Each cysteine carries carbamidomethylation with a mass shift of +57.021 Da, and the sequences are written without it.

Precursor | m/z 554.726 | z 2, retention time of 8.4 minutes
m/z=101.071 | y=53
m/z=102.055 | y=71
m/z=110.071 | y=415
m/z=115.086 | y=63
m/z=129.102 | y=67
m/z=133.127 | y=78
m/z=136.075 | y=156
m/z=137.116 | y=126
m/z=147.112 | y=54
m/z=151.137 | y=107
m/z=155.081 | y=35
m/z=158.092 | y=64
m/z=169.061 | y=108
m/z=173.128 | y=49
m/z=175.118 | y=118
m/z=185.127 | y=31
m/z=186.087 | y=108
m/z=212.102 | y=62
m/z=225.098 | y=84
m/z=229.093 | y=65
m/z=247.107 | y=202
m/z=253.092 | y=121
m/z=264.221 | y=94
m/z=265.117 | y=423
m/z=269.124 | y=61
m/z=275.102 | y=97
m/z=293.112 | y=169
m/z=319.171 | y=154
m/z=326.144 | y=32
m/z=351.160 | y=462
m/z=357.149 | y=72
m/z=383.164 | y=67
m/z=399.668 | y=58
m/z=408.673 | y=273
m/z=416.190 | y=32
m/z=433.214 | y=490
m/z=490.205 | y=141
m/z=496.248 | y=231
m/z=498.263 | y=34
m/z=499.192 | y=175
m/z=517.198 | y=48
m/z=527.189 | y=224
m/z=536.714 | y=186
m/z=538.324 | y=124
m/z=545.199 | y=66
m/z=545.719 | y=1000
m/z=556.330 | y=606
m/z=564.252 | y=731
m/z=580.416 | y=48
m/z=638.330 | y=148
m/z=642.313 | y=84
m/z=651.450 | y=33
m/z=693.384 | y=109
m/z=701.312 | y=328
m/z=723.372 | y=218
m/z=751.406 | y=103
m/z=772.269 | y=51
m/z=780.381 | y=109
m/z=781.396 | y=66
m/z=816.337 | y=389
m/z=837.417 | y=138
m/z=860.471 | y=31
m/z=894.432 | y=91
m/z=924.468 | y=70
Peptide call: EYDHMNGSR
Reliability: 0.99
Other candidates: none in contention
Calculated mass: 1107.4404 Da | Explained intensity: 60% | Source protein: Friend leukemia integration 1 transcription factor (FLI1, Q01543) | Organism: Homo sapiens | Precursor neutral mass: 1107.437 Da | Order not fixed by the main ion series: G7-S8
Fragment ions:
m/z=101.071 | y=53 | ann=none
m/z=102.055 | y=71 | ann=a1
m/z=110.071 | y=415 | ann=immonium H
m/z=115.086 | y=63 | ann=none
m/z=129.102 | y=67 | ann=none
m/z=133.127 | y=78 | ann=none
m/z=136.075 | y=156 | ann=immonium Y
m/z=137.116 | y=126 | ann=none
m/z=147.112 | y=54 | ann=none
m/z=151.137 | y=107 | ann=none
m/z=155.081 | y=35 | ann=none
m/z=158.092 | y=64 | ann=y1-NH3
m/z=169.061 | y=108 | ann=none
m/z=173.128 | y=49 | ann=none
m/z=175.118 | y=118 | ann=y1
m/z=185.127 | y=31 | ann=none
m/z=186.087 | y=108 | ann=none
m/z=212.102 | y=62 | ann=none
m/z=225.098 | y=84 | ann=internal DH-CO
m/z=229.093 | y=65 | ann=none
m/z=247.107 | y=202 | ann=none
m/z=253.092 | y=121 | ann=internal DH
m/z=264.221 | y=94 | ann=none
m/z=265.117 | y=423 | ann=a2
m/z=269.124 | y=61 | ann=none
m/z=275.102 | y=97 | ann=b2-H2O
m/z=293.112 | y=169 | ann=b2
m/z=319.171 | y=154 | ann=y3
m/z=326.144 | y=32 | ann=none
m/z=351.160 | y=462 | ann=y6^2
m/z=357.149 | y=72 | ann=none
m/z=383.164 | y=67 | ann=none
m/z=399.668 | y=58 | ann=y7-H2O^2
m/z=408.673 | y=273 | ann=y7^2
m/z=416.190 | y=32 | ann=y4-NH3
m/z=433.214 | y=490 | ann=y4
m/z=490.205 | y=141 | ann=y8^2
m/z=496.248 | y=231 | ann=none
m/z=498.263 | y=34 | ann=none
m/z=499.192 | y=175 | ann=none
m/z=517.198 | y=48 | ann=a4
m/z=527.189 | y=224 | ann=b4-H2O
m/z=536.714 | y=186 | ann=none
m/z=538.324 | y=124 | ann=none
m/z=545.199 | y=66 | ann=b4
m/z=545.719 | y=1000 | ann=parent-H2O^2
m/z=556.330 | y=606 | ann=none
m/z=564.252 | y=731 | ann=y5
m/z=580.416 | y=48 | ann=none
m/z=638.330 | y=148 | ann=none
m/z=642.313 | y=84 | ann=none
m/z=651.450 | y=33 | ann=none
m/z=693.384 | y=109 | ann=none
m/z=701.312 | y=328 | ann=y6
m/z=723.372 | y=218 | ann=none
m/z=751.406 | y=103 | ann=none
m/z=772.269 | y=51 | ann=b6-H2O
m/z=780.381 | y=109 | ann=none
m/z=781.396 | y=66 | ann=none
m/z=816.337 | y=389 | ann=y7
m/z=837.417 | y=138 | ann=none
m/z=860.471 | y=31 | ann=none
m/z=894.432 | y=91 | ann=none
m/z=924.468 | y=70 | ann=none

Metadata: The sample was sourced from Homo sapiens. Experimental condition: extract: whole proteome; method: triplex SILAC (light/medium/heavy), basic reversed-phase fractionation, Q Exactive; silac mix: light lenalidomide 1 uM, medium lenalidomide 10 uM, heavy DMSO; fraction: 06. The protein sample was treated with trypsin for digestion. Spectra were acquired by HCD fragmentation.